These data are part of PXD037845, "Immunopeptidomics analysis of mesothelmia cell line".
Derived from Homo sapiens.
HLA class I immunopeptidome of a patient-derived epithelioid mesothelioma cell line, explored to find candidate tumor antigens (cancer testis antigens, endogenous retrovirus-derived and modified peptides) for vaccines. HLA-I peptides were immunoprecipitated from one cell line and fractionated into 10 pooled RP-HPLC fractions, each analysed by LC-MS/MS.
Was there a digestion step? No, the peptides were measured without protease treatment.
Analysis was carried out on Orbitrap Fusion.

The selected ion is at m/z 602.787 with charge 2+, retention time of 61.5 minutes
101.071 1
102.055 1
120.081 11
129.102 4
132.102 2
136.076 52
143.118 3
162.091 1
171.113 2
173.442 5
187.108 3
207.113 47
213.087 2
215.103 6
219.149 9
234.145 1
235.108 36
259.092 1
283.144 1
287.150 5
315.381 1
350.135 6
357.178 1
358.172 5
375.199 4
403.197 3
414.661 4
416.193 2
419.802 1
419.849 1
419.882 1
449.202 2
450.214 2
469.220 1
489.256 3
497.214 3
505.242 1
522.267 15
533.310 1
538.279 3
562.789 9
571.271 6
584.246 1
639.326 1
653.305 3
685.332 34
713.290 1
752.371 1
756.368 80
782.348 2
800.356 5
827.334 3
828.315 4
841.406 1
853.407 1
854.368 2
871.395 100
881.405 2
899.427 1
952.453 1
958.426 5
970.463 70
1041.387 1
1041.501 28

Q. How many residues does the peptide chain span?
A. Peptide length = 10 residues.

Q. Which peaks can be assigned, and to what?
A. 375.199 y3 +REA, 522.267 y4 +F, 685.332 y5 +Y, 756.368 y6 +A, 871.395 y7 +D, 970.463 y8 +V, 1041.501 y9 +A, 235.108 b2 +YA, 449.202 b4 +VD, 358.172 y3-17, 505.242 y4-17, 854.368 y7-17, 952.453 y8-18, 207.113 a2, 143.118 int AV-28, 171.113 int AV, 187.108 int VD-28, 215.103 int VD, 350.135 int DAY, 357.178 int AVDA, 538.279 int AYFR, 102.055 imm(E), 120.081 imm(F), 136.076 imm(Y)

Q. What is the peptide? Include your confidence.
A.
1) YAVDAYFREA - 99%

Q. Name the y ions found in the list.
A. y3, y4, y5, y6, y7, y8 and y9.

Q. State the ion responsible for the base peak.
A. That's y7 at m/z 871.395, in other words the last 7 residues (DAYFREA), charge 1+.

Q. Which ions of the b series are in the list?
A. b2 and b4.